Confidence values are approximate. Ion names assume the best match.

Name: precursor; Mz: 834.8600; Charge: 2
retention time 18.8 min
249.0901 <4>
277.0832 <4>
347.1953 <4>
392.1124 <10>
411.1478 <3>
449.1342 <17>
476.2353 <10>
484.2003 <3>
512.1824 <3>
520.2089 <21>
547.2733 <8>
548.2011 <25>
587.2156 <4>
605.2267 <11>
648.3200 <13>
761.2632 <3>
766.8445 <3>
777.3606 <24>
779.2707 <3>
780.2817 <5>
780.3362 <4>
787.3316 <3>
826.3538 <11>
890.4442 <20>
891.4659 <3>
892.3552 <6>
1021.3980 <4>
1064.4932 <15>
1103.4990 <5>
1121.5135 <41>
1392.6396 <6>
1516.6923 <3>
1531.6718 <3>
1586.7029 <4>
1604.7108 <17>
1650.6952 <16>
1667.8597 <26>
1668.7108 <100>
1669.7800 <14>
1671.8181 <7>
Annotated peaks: 347.1953 y3 | 476.2353 y4 | 547.2733 y5 | 648.3200 y6 | 777.3606 y7 | 890.4442 y8 | 1064.4932 y9 | 1121.5135 y10 | 1392.6396 y13 | 277.0832 b2 | 392.1124 b3 | 449.1342 b4 | 548.2011 b5 | 605.2267 b6 | 779.2707 b7 | 892.3552 b8 | 1021.3980 b9 | 1103.4990 y10-H2O | 484.2003 b5-CH4SO | 587.2156 b6-H2O | 761.2632 b7-H2O | 249.0901 a2 | 520.2089 a5 | 1668.7108 precursor
Possible sequences:
1. M[+15.9949]EDGVGC[+71.0371]LETAEEAK (90%)
Chemical formula: C66H109N17O29S2
Theoretical neutral mass: 1667.7019 Da
Precursor error: +2.2 ppm
Protein: Myosin-9 (Myh9, Q8VDD5)
Position in protein: 1373-1387
Organism: Mus musculus
Measured neutral mass: 1667.705 Da
Residues whose order the peaks leave open: M1-E2, E13-K15

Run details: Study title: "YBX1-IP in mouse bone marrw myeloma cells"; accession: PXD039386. The material is from Mus musculus. Proteins interacting with YBX1 were immunoprecipitated from total lysate of mouse bone marrow myeloma cells using a YBX1 antibody and identified by mass spectrometry. Sample details: material: bone marrow myeloma cells; treatment: immunoprecipitation with anti-YBX1 antibody; extract: YBX1 immunoprecipitate, in-gel trypsin digest. Digestion enzyme: trypsin. The peptide ions were fragmented by CID; the mass spectrometer was Q Exactive HF.